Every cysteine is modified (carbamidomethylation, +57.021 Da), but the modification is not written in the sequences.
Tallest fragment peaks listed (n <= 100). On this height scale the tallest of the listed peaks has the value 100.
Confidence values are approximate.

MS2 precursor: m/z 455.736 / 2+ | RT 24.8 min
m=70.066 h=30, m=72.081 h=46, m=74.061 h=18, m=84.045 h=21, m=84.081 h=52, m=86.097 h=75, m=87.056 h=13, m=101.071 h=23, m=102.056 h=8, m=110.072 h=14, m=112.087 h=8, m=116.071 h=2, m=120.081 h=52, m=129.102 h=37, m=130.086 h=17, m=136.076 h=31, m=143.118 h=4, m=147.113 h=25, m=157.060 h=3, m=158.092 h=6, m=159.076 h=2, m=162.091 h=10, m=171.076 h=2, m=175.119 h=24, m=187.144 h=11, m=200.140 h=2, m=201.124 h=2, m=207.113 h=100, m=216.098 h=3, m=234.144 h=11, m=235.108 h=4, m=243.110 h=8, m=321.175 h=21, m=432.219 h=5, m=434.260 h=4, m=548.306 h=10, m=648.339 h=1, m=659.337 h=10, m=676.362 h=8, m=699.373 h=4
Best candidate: SFQNISSK (near certain)
Mods: none
Molecular formula: C39H63N11O14
Intensity explained: 68%
Cleavages seen: 6 of 7
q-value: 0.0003
Observed mass: 909.457 Da
Order not shown by the fragments: S1-F2
Fragment assignments: {"y1": 147.11, "y2": 234.14, "y3": 321.18, "y4": 434.26, "y5": 548.31, "y6": 676.36, "b2": 235.11, "y1-H2O": 129.10, "y1-NH3": 130.09, "y6-NH3": 659.34, "a2": 207.11, "internal IS": 201.12, "internal QN": 243.11, "immonium Q-NH3": 84.05, "immonium K-NH3": 84.08, "immonium L/I": 86.10, "immonium N": 87.06, "immonium Q": 101.07, "immonium F": 120.08}

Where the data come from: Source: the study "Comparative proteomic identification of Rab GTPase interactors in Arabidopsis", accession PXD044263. The sample derives from Arabidopsis thaliana. Sample details: strain: Col-0; material: roots; treatment: naphthyl acetic acid; dose: 5 µM; time: 3 days after treatment (17 days growth); medium: 0.3x Murashige and Skoog, 1% sucrose, liquid; extract: anti-GFP co-immunoprecipitation of crosslinked microsomes. Digest: trypsin. Instrument used: Q Exactive.